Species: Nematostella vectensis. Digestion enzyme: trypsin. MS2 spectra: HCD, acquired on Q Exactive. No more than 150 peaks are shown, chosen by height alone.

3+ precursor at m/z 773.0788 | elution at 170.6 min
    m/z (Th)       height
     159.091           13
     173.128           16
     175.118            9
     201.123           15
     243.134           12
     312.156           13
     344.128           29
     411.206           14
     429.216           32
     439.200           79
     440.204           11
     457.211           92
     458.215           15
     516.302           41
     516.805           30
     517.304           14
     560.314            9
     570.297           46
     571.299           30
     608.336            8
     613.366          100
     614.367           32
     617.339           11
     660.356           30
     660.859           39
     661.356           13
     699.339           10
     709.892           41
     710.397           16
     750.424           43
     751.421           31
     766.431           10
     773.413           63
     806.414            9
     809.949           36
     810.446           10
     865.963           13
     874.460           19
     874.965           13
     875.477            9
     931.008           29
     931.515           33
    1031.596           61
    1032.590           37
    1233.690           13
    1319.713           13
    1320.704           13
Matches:
1. C(pyrocam)LSILESIVSNSPALHPLVER (likely, 70%)
Assigned peaks:
int LS-CO 173.13
y(1) 175.12
int LS 201.12
int LE 243.13
b(3) 344.13
a(4) 429.22
b(4)-H2O 439.20
b(4)-H2O isotope 440.20
b(4) 457.21
b(4) isotope 458.22
y(9)++ 516.30
y(9)++ isotope 516.81
y(9)++ 2nd isotope 517.30
b(5) 570.30
b(5) isotope 571.30
y(11)-NH3++ 608.34
y(5) 613.37
y(5) isotope 614.37
y(12)++ 660.36
y(12)++ isotope 660.86
y(12)++ 2nd isotope 661.36
b(6) 699.34
y(13)++ 709.89
y(13)++ isotope 710.40
y(6) 750.42
y(6) isotope 751.42
y(14)++ 766.43
y(15)++ 809.95
y(15)++ isotope 810.45
y(16)-NH3++ 865.96
y(16)++ 874.46
y(16)++ isotope 874.97
y(17)++ 931.01
y(17)++ isotope 931.52
y(9) 1031.60
y(9) isotope 1032.59
y(12) 1319.71